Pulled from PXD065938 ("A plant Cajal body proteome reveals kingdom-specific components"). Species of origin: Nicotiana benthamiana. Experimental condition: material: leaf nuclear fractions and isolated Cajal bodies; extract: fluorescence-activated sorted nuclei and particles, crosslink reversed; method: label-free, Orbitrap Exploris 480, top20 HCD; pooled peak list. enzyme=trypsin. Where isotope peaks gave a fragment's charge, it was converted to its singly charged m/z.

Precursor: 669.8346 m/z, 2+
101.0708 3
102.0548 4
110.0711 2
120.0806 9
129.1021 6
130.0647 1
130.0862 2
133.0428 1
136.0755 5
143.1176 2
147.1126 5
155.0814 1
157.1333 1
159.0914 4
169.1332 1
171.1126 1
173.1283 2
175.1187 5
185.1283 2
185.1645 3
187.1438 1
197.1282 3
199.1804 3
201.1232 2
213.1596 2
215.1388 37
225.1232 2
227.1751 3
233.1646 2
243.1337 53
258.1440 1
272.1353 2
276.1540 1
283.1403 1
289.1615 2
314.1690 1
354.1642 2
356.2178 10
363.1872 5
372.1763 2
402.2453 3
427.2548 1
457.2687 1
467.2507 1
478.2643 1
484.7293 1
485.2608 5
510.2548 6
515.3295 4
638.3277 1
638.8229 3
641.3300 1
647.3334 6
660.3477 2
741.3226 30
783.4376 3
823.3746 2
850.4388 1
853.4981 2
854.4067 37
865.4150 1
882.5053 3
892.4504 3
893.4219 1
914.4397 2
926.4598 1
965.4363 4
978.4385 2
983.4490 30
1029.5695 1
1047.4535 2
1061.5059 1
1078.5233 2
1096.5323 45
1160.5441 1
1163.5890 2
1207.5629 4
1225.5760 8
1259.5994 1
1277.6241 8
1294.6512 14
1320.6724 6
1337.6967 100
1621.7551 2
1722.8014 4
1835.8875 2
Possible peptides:
- LELELAC(+57.02)FSEK | 0.99
PTMs: carbamidomethylation on C7; Monoisotopic mass: 1337.6537 Da; Mass error: +0.7 ppm; Explained intensity: 57%; Measured neutral mass: 1337.655 Da
Fragment ions:
ion	m/z
E immonium	102.0548
F immonium	120.0806
y1-H2O	129.1021
y1-NH3	130.0862
C(cam) immonium	133.0428
y1	147.1126
int. LA-CO	157.1333
int. LA	185.1283
a2	215.1388
b2-H2O	225.1232
b2	243.1337
y2-H2O	258.1440
y2	276.1540
int. ELA	314.1690
int. ELE-H2O	354.1642
b3	356.2178
y3	363.1872
int. ELE	372.1763
int. LELA	427.2548
a4	457.2687
b4-H2O	467.2507
b4	485.2608
y4	510.2548
y6	741.3226
y7	854.4067
y8-H2O	965.4363
y8	983.4490
y9-H2O	1078.5233
y9	1096.5323
y10-H2O	1207.5629
y10	1225.5760